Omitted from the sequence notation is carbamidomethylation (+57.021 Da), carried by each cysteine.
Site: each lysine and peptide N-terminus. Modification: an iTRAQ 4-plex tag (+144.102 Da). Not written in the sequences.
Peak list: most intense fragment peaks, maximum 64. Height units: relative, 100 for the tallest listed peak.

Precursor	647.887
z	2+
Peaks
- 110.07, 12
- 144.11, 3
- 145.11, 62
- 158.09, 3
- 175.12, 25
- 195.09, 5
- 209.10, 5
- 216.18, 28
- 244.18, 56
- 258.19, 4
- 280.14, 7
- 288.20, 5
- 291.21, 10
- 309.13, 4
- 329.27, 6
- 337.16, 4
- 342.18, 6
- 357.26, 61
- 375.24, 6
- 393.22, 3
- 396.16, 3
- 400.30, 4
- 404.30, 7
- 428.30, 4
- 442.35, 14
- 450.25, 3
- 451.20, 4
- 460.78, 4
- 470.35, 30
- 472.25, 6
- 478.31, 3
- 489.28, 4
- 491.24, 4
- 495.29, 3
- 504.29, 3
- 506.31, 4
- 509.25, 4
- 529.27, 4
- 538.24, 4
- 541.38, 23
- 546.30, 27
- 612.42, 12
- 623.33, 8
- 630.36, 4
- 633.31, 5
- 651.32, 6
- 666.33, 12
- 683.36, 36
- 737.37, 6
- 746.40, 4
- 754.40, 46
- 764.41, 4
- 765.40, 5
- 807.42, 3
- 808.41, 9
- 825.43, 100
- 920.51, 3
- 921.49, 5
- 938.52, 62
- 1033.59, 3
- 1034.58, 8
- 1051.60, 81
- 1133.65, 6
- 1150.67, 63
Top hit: VLIAAHGNSLR (prob. 0.99)
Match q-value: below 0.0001
Measured neutral mass: 1293.759 Da
Assignments: 825.43 y8, 1051.60 y10, 145.11 cleaved tag, 938.52 y9, 357.26 b2, 244.18 b1, 754.40 y7, 683.36 y6, 470.35 b3, 216.18 a1, 546.30 y5, 175.12 y1, 541.38 b4, 442.35 a3, 110.07 imm. H, 666.33 y6-NH3, 612.42 b5, 808.41 y8-NH3, 1034.58 y10-NH3, 280.14 AAH internal, 737.37 y7-NH3, 472.25 y4-NH3, 342.18 y6^2, 375.24 y3, 329.27 a2, 288.20 y2, 209.10 AH internal, 195.09 HG internal, 921.49 y9-NH3, 529.27 y5-NH3, 309.13 HGN internal, 460.78 b8^2, 337.16 AAHG internal, 489.28 y4, 158.09 y1-NH3, 396.16 HGNS internal, 504.29 b9^2, 807.42 y8-H2O, 1033.59 y10-H2O, 495.29 b9-H2O^2, 393.22 IAAH internal, 920.51 y9-H2O

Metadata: Source organism: Mus musculus. Recorded for this sample: material: sperm; itraq mix: Cmtm4 knockout and wild type. The proteins had been digested by trypsin. The data come from Q Exactive.